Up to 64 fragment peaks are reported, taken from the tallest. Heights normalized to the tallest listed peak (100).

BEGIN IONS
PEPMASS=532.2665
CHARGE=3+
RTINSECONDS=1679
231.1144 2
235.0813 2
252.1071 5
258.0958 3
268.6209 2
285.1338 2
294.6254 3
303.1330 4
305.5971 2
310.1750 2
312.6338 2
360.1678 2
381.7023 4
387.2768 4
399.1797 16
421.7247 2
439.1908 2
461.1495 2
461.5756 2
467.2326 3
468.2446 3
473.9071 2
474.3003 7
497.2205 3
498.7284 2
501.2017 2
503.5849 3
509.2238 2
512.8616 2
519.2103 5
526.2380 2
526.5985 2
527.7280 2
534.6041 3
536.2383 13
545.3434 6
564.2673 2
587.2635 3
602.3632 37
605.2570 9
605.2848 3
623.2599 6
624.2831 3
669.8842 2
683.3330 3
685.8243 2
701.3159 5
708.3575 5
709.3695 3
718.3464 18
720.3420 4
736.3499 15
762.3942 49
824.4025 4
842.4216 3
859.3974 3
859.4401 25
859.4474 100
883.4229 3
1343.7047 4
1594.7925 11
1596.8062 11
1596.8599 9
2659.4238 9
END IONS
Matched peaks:
y3: 387.2768
y4: 474.3003
y5: 545.3434
y6: 602.3632
y7: 762.3942
y7(2+): 381.7023
y8: 859.4474
y12: 1343.7047
b2: 252.1071
b3: 399.1797
b4: 536.2383
b4(2+): 268.6209
b5: 623.2599
b6: 736.3499
b8(2+): 497.2205
y8-17: 842.4216
b2-17: 235.0813
b4-17: 519.2103
b5-18: 605.2570
b5-18(2+): 303.1330
b6-18: 718.3464
b6-17(2+): 360.1678
a6: 708.3575
parent-17(3+): 526.5985
parent: 1594.7925
internal-HF: 285.1338
internal-HFHS: 509.2238
Leading candidate: NHFHSLPC(+57.02)GASVIR
Estimated confidence: 99%
Chemical formula: C69H107N23O19S
Calculated monoisotopic mass: 1593.7834 Da
Cleavages seen: 10 of 13
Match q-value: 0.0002
Measured neutral mass: 1593.778 Da

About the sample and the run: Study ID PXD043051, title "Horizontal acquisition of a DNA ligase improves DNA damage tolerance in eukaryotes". Material from Adineta vaga was analysed. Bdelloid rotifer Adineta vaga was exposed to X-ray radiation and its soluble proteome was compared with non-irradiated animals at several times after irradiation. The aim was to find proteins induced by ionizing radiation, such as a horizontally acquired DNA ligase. The proteins underwent trypsin digestion. Mass spectrometer: timsTOF Pro.